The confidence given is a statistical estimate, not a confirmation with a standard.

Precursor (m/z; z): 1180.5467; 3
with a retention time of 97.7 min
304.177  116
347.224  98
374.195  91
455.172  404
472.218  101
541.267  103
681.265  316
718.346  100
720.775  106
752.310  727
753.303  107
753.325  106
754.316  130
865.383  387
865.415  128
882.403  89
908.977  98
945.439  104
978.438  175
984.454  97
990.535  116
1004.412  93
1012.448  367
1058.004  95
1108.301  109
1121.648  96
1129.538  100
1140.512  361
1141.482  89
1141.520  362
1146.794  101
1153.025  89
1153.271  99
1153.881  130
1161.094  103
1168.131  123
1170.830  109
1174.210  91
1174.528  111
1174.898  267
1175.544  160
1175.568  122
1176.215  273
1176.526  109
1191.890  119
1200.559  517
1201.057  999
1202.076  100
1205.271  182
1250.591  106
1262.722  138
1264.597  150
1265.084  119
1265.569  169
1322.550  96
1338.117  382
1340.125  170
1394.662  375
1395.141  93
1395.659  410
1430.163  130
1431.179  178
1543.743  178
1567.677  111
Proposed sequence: FRC(triox)PEALFQPSFLGMESC(pam)GIHETTFNSIMK
Conf.: 40%
Peaks accounted for: 304.177 b2; 455.172 b3; 681.265 b5; 752.310 b6; 865.383 b7; 978.438 y17 2+; 1012.448 b8; 1140.512 b9; 1141.520 b9 13C; 1174.528 p-H2O 3+; 1200.559 y21 2+; 1201.057 y21 2+ 13C; 1264.597 y22 2+; 1338.117 y23 2+; 1394.662 y24 2+; 1430.163 y25 2+

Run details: This one is from Homo sapiens. Recorded for this sample: material: cerebral cortex; clinical group: Alzheimer disease; extract: sarkosyl-insoluble fraction. The digest was prepared with trypsin. Mass spectrometer used: timsTOF Pro.